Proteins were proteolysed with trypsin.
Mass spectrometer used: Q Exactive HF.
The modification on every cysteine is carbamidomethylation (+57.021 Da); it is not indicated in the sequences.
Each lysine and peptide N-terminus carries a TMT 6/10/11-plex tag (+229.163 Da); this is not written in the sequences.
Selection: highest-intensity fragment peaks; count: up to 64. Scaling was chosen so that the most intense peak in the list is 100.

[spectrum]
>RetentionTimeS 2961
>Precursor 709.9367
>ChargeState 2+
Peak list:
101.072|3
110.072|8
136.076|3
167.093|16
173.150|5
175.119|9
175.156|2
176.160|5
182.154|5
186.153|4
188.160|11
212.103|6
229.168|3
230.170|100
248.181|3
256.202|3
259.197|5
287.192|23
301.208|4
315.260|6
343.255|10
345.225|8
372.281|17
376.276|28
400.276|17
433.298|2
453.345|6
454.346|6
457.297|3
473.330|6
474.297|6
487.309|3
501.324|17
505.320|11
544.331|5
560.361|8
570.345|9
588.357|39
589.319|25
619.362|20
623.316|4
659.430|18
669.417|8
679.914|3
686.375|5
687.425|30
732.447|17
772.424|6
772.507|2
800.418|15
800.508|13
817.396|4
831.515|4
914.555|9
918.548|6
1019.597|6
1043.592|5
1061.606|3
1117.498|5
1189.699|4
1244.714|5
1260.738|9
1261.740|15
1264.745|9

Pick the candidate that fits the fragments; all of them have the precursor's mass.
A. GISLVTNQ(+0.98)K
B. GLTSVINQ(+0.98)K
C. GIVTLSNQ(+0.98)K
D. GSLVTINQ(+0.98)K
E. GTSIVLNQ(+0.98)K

Choose B, GLTSVINQ(+0.98)K.

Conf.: confident, 99%
Annotation: whole tag (230.17); a1 (259.20); b1 (287.19); a2 (372.28); y1 (376.28); b2 (400.28); a3 (473.33); y2-18 (487.31); b3 (501.32); y2 (505.32); a4 (560.36); b4-18 (570.35); b4 (588.36); y3 (619.36); a5 (659.43); b5-18 (669.42); b5 (687.43); y4 (732.45); b6 (800.51); y5 (831.52); b7 (914.56); y6 (918.55); y7 (1019.60); b8 (1043.59)